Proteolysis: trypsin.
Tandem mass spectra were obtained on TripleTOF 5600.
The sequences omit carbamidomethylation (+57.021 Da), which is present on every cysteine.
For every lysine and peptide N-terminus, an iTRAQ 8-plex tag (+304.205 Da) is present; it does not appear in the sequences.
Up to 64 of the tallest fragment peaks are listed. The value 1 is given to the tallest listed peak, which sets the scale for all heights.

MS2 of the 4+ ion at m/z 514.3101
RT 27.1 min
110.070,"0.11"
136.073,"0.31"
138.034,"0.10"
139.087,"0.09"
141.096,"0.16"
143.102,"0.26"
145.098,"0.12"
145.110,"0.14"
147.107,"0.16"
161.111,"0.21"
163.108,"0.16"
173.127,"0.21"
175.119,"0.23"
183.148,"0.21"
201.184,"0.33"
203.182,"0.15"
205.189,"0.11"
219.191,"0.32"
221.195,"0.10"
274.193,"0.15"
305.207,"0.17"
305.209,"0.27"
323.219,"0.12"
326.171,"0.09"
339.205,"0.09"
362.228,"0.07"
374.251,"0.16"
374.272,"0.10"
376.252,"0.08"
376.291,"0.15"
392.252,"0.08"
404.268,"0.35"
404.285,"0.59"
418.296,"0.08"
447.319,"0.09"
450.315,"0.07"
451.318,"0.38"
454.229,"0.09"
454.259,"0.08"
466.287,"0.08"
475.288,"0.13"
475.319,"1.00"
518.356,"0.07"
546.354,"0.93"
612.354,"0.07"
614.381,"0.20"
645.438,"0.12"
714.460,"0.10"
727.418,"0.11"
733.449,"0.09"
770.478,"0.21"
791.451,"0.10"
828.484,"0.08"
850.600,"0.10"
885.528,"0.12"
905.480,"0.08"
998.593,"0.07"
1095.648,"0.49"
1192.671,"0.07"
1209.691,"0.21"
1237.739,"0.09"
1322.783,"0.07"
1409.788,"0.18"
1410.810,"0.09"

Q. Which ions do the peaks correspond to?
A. y1 +R at 175.119; y3 +YK at 770.478; y5 +ID at 998.593; y6 +P at 1095.648; y7 +N at 1209.691; y8 +L at 1322.783; y9 +S at 1409.788; b1 +V at 404.285; b2 +A at 475.319; b3 +A at 546.354; y7-17 at 1192.671; a1 at 376.291; a2 at 447.319; a3 at 518.356; internal-PID at 326.171; imm Y at 136.073

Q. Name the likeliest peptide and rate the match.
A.
1) VAAVSLNPIDYKR, probability 99%

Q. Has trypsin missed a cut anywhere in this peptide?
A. n = 1; after K12.

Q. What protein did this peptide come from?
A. Enoyl reductase (ER) domain-containing protein (Ahy_A06g029967, A0A445CUR8), residues 44 to 56 (not unique: other genes encoding it, 1).

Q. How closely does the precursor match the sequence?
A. Theory gives m/z 514.3109; the error is then -1.6 ppm.

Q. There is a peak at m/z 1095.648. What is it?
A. Peak at m/z 1095.648, assigned y6: the last 6 residues (PIDYKR), charge 1+.